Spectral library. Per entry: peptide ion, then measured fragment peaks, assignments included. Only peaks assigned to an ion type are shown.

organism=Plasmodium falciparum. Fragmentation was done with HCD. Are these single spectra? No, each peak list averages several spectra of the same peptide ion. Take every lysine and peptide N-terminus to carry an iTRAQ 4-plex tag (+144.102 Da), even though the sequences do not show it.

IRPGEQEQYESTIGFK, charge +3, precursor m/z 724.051
m/z 136.076 (I 25) "imm(Y)"
m/z 145.108 (I 12) "tag ion"
m/z 291.215 (I 46) "y1"
m/z 293.113 (I 5) "internal YE"
m/z 413.239 (I 10) "b6^2"
m/z 414.295 (I 12) "b2"
m/z 438.284 (I 25) "y2"
m/z 477.760 (I 26) "b7^2"
m/z 495.305 (I 100) "y3"
m/z 533.278 (I 6) "b8-NH3^2"
m/z 541.789 (I 73) "b8^2"
m/z 608.389 (I 33) "y4"
m/z 623.321 (I 19) "b9^2"
m/z 679.330 (I 5) "b10-NH3^2"
m/z 687.843 (I 24) "b10^2"
m/z 697.412 (I 10) "b5"
m/z 709.437 (I 15) "y5"
m/z 718.378 (I 6) "prec-NH3^3"
m/z 722.354 (I 8) "b11-H2O^2"
m/z 731.359 (I 6) "b11^2"
m/z 772.877 (I 9) "b12-H2O^2"
m/z 796.469 (I 26) "y6"
m/z 825.471 (I 7) "b6"
m/z 925.513 (I 12) "y7"
m/z 926.518 (I 12) "a7"
m/z 954.513 (I 16) "b7"
m/z 1054.578 (I 6) "a8"
m/z 1082.572 (I 13) "b8"
m/z 1088.574 (I 5) "y8"
Reliability: near certain, 99%

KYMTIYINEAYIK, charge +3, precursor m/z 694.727
m/z 136.076 (I 100) "imm(Y)"
m/z 145.108 (I 10) "tag ion"
m/z 244.093 (I 17) "internal NE"
m/z 291.216 (I 78) "y1"
m/z 315.130 (I 17) "internal NEA"
m/z 356.210 (I 12) "b3^2"
m/z 397.729 (I 27) "b4-H2O^2"
m/z 404.300 (I 59) "y2"
m/z 406.733 (I 47) "b4^2"
m/z 454.271 (I 16) "b5-H2O^2"
m/z 463.276 (I 61) "b5^2"
m/z 544.807 (I 58) "b6^2"
m/z 567.364 (I 56) "y3"
m/z 601.349 (I 9) "b7^2"
m/z 638.401 (I 44) "y4"
m/z 658.372 (I 14) "b8^2"
m/z 711.413 (I 11) "b3"
m/z 767.444 (I 20) "y5"
m/z 794.450 (I 31) "b4-H2O"
m/z 812.461 (I 23) "b4"
m/z 881.489 (I 40) "y6"
m/z 907.534 (I 15) "b5-H2O"
m/z 925.546 (I 38) "b5"
m/z 994.578 (I 9) "y7"
m/z 1088.609 (I 30) "b6"
Reliability: near certain, 99%